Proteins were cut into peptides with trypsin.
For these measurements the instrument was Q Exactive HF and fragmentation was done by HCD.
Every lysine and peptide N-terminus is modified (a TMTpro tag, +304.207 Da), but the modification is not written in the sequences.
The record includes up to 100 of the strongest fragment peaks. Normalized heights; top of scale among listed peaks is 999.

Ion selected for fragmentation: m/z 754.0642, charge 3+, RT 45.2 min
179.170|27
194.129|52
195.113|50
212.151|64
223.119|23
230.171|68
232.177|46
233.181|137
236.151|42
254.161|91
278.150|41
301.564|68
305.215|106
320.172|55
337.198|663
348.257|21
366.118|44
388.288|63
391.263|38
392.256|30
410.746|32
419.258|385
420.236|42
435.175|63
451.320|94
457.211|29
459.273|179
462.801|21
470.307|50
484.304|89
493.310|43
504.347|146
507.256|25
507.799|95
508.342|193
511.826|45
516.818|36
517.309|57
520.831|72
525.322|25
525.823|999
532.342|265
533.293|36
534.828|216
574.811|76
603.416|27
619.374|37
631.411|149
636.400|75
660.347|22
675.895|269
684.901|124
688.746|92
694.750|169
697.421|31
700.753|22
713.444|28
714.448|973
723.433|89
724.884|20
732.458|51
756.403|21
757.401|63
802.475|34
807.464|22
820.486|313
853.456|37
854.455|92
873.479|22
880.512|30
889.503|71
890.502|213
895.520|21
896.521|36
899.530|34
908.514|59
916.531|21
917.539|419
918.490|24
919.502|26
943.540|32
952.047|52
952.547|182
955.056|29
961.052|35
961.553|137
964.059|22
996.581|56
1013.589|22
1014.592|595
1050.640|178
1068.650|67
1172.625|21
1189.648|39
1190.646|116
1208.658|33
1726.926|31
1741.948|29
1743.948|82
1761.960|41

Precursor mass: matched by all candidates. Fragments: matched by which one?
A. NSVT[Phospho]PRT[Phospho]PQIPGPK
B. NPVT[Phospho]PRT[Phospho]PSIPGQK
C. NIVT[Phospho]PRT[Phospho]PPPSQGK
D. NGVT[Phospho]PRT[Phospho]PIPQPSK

C, i.e. NIVT[Phospho]PRT[Phospho]PPPSQGK. Totals of matched b and y ions: 3 for A, 3 for B, 15 for C and 2 for D.

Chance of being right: 0.99
Peak annotations: 714.45 b4-H3PO4, 1014.59 y7, 917.54 y6, 419.26 b1, 820.49 y5, 675.90 y10-H3PO4++, 532.34 b2, 508.34 y2, 459.27 y6++, 631.41 b3, 504.35 a2, 305.22 cleaved tag, 507.80 y7++, 451.32 y1, 254.16 int PR, 723.43 y4, 484.30 b6-H3PO4++, 1743.95 y13-H3PO4, 574.81 b7-H3PO4++, 636.40 y3, 435.18 int T[Phospho]PR, 996.58 y7-H2O, 195.11 int PP, 391.26 a1, 619.37 y3-NH3, 533.29 b6++, 802.48 y5-H2O, 899.53 y6-H2O, 410.75 y5++, 603.42 a3, 507.26 int PPPSQ, 724.88 y10++